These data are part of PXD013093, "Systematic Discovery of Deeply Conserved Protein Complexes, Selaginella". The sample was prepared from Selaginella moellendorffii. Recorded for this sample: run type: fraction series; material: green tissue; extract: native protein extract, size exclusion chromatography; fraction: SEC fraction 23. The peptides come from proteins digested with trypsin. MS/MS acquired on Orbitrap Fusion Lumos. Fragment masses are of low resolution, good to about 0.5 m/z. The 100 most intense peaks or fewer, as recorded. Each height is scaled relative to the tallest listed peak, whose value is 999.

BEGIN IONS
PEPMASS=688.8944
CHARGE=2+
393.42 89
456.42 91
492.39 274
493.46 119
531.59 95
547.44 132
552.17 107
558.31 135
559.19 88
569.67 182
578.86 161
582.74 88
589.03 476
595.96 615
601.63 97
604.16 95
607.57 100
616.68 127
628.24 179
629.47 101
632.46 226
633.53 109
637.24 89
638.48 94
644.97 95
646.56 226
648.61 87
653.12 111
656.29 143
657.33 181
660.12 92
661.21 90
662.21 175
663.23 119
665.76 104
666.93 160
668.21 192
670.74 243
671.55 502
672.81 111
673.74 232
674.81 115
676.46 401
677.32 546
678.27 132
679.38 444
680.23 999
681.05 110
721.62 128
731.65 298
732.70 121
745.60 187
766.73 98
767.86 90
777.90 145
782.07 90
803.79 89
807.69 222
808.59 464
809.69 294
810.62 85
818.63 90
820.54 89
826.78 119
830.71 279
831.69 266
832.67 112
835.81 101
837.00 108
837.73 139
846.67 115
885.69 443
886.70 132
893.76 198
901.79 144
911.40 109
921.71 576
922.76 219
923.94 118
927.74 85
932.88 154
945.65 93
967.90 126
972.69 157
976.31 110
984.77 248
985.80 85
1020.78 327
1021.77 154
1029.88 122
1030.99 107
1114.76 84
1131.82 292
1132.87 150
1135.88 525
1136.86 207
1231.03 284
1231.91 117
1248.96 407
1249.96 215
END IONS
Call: KLDVLSNDVFVK
ID confidence: 99%
PTMs: none | Formula: C63H105N15O19 | Calculated monoisotopic mass: 1375.7711 Da | Mass error: +2.3 ppm | Intensity explained: 33% | Cleavages seen: 10 of 11 | Stretches of unproven order: V11-K12
Matched peaks:
* 680.23 = precursor-H2O 2+
* 921.71 = y8
* 1135.88 = y10
* 808.59 = y7
* 885.69 = b8
* 1248.96 = y11
* 1020.78 = y9
* 809.69 = y7 M+1
* 1131.82 = b10
* 984.77 = b9
* 922.76 = y8 M+1
* 1249.96 = y11 M+1
* 1136.86 = y10 M+1
* 569.67 = b5
* 1021.77 = y9 M+1
* 1132.87 = b10 M+1
* 886.70 = b8 M+1
* 721.62 = y6
* 607.57 = y5
* 456.42 = b4
* 393.42 = y3
* 985.80 = b9 M+1
* 1114.76 = b10-NH3